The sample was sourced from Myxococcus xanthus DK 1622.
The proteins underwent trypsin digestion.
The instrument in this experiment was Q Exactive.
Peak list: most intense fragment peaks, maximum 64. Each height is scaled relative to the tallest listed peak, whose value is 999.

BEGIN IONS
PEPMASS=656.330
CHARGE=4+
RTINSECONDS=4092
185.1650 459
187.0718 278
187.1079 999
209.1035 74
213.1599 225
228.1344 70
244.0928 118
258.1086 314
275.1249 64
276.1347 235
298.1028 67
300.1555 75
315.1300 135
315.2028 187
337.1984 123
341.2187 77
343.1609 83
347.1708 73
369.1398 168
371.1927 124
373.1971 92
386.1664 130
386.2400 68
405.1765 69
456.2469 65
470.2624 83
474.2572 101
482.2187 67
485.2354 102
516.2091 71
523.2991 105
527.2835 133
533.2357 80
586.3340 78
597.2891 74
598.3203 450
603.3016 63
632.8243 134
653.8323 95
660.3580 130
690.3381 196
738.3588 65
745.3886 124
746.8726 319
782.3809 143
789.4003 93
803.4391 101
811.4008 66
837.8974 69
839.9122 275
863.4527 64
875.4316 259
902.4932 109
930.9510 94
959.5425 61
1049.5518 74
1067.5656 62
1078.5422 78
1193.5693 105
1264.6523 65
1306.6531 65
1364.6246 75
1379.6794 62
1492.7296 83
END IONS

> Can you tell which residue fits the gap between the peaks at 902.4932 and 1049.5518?
Gap of 147.0586 observed, consistent with residue mass 147.0684 for phenylalanine (F).

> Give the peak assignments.
y2 at 187.1079; a2 at 185.1650; b6 at 598.3203; int(DAA) at 258.1086; int(DA) at 187.0718; y15^2 at 839.9122; y16^2 at 875.4316; int(FQ) at 276.1347; b2 at 213.1599; y12^2 at 690.3381; y3 at 315.2028; int(QDA) at 315.1300; y11^2 at 632.8243; b5 at 527.2835; y6 at 660.3580; int(QDAA) at 386.1664; int(AGEL) at 371.1927; b7 at 745.3886; int(HAK) at 337.1984; int(QD) at 244.0928; y8 at 902.4932; y5 at 523.2991; int(HHAK) at 474.2572; y17-NH3^2 at 930.9510; y7 at 789.4003; int(VQD) at 343.1609; b3 at 341.2187; int(GEL) at 300.1555; int(HA) at 209.1035; y9 at 1049.5518; int(AFQ) at 347.1708; int(VQ) at 228.1344; int(DAAF) at 405.1765; y4 at 386.2400; y14^2 at 811.4008; y11 at 1264.6523; b4 at 456.2469; int(HH) at 275.1249; y12 at 1379.6794

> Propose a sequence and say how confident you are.
IVQDAAFQAGELDTNFLEHHAKPA - 99%

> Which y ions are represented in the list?
y2, y3, y4, y5, y6, y7, y8, y9, y11, y12, y14, y15 and y16.

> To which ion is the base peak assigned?
m/z 187.1079 is assigned as y2, that is, the last 2 residues (PA), charge 1+.